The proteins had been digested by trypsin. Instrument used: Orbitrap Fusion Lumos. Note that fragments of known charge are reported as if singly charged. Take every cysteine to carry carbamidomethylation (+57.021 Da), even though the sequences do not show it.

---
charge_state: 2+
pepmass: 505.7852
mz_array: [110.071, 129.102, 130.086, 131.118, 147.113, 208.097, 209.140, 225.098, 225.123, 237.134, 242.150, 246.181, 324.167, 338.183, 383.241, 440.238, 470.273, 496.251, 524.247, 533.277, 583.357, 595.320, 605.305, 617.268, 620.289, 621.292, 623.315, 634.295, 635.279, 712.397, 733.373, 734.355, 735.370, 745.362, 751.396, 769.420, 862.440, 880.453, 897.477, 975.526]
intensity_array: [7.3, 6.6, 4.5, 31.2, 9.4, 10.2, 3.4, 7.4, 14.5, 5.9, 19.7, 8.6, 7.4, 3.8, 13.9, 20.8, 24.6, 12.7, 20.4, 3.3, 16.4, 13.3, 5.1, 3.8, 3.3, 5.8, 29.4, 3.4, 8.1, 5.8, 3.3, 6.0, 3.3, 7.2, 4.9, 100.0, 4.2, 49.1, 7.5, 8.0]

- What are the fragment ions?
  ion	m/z
y7	769.420
y8-NH3	880.453
y4	470.273
y8-H2O(2+)	440.238
b2	242.150
y5	583.357
b2-NH3	225.123
y3	383.241
y1	147.113
y2	246.181
y8	897.477
int(SH)	225.098
int(SHV)	324.167
Imm-H	110.071
y1-H2O	129.102
int(HV)	237.134
y6	712.397
y1-NH3	130.086
int(ISH)	338.183
int(HV-CO)	209.140

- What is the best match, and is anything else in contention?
  1. LQGEISHVK (99%)

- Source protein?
  Keratin, type II cytoskeletal 2 epidermal (Krt2, Q3TTY5), residues 427 to 435.

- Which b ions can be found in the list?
  b2.

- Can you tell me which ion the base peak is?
  m/z 769.420 = y7; the last 7 residues (GEISHVK), charge 1+.

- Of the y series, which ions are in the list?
  y1, y2, y3, y4, y5, y6, y7 and y8.